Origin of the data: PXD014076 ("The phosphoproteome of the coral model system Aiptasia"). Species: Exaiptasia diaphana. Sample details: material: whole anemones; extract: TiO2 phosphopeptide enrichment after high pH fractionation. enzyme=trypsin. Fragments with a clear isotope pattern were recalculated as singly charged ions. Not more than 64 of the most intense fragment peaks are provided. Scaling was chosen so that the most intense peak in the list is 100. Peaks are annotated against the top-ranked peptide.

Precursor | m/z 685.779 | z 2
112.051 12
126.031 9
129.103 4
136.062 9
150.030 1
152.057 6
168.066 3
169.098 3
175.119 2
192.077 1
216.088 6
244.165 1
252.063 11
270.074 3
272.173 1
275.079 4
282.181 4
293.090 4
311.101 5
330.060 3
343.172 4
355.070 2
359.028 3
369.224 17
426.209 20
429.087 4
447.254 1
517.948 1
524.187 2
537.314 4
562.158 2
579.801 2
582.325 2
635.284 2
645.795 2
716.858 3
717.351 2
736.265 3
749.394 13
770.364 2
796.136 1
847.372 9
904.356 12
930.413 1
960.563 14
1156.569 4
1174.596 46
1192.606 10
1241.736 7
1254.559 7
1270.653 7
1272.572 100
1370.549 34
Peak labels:
y1 +R: 175.119
y2 +P: 272.173
y3 +P: 369.224
y7: 847.372
b3 +RAD: 343.172
b4 +T[Phospho]: 524.187
b6 +PD: 736.265
y5-H3PO4: 537.314
y7-H3PO4: 749.394
y8-H3PO4: 930.413
b4-H3PO4: 426.209
b8-H3PO4: 904.356
precursor: 1370.549
Hits:
1. RADT[Phospho]PDVS[Phospho]PPR (very high, 99%)
Modifications: phosphorylation on T4 and phosphorylation on S8 | Molecular formula: C50H85N17O24P2 | Calculated mass: 1369.5429 Da | Share of listed intensity explained: 28%